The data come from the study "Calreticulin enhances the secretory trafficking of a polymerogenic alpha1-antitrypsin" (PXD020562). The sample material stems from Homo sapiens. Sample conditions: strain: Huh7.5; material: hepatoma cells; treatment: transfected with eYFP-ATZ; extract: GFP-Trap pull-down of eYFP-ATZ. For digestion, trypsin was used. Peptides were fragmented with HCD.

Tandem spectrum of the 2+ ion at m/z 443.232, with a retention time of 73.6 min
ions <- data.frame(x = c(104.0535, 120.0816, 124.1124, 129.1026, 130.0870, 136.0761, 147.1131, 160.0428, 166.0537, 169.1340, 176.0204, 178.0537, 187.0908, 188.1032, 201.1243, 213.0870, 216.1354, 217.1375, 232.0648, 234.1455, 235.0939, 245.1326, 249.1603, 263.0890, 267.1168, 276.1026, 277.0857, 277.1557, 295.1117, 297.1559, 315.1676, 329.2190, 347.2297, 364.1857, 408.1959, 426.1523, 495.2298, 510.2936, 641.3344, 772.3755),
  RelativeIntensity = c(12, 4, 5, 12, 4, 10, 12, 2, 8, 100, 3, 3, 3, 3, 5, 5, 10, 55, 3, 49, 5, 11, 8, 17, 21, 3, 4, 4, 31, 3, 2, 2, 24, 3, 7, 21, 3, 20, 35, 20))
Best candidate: LMMYISK
Assignment confidence: 99%
Chemical formula: C40H68N8O10S2; Calculated monoisotopic mass: 884.4500 Da; Matched intensity: 73%; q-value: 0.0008; Protein match: Elongation factor 2 (EEF2, P13639); Location: 394-400; Taxon: Homo sapiens; Measured neutral mass: 884.449 Da; Specificity: one end was not made by the enzyme
Peak assignments:
y1 147.1131
y2 234.1455
y3 347.2297
y4 510.2936
y5 641.3344
y6 772.3755
b2 245.1326
y1-H2O 129.1026
y1-NH3 130.0870
y2-H2O 216.1354
y3-H2O 329.2190
a2 217.1375
int. IS 201.1243
int. MM-CO 235.0939
int. YI-CO 249.1603
int. MM 263.0890
int. MY-CO 267.1168
int. YI 277.1557
int. MY 295.1117
int. YIS 364.1857
int. MYI 408.1959
int. MMY 426.1523
int. MYIS 495.2298
imm(M) 104.0535
imm(Y) 136.0761